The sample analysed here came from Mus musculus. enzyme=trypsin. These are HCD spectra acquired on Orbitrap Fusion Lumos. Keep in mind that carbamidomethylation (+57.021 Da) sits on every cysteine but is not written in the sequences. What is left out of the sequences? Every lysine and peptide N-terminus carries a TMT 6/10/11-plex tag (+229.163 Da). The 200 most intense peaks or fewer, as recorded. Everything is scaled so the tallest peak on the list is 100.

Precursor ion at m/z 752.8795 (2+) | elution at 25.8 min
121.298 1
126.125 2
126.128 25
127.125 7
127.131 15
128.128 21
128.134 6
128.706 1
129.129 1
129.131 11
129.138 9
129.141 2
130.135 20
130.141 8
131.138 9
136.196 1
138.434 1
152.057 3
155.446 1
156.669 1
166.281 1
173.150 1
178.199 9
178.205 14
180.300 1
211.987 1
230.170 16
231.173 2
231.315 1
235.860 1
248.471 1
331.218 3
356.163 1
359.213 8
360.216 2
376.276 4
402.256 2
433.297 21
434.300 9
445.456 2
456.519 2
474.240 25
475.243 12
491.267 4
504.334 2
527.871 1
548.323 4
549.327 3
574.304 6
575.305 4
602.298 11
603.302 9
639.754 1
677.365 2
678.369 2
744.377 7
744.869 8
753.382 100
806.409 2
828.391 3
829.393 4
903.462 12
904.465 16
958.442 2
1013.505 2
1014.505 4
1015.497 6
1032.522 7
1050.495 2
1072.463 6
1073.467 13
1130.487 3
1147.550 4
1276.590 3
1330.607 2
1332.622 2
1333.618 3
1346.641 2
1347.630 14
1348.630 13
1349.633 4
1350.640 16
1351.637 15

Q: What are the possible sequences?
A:
1. EDQPEEDGK, probability 0.99

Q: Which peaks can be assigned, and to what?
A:
tag reporter 126.125
tag reporter 126.128
tag reporter 127.125
tag reporter 127.131
tag reporter 128.128
tag reporter 128.134
tag reporter 129.129
tag reporter 129.131
tag reporter 129.138
tag reporter 129.141
tag reporter 130.135
tag reporter 130.141
tag reporter 131.138
cleaved tag 230.170
cleaved tag isotope 231.173
a1 331.218
b1 359.213
b1 isotope 360.216
y1 376.276
y2 433.297
y2 isotope 434.300
b2 474.240
b2 isotope 475.243
y3 548.323
a3 574.304
a3 isotope 575.305
b3 602.298
b3 isotope 603.302
y4 677.365
y5 806.409
b5 828.391
y6 903.462
y7-18 1013.505
b7 1072.463

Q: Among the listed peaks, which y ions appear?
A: y1, y2, y3, y4, y5 and y6.

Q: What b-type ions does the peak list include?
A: b1, b2, b3, b5 and b7.

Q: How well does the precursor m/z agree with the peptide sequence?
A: Error -0.9 ppm vs. calculated m/z 752.8802.

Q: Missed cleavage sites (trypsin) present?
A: It has none.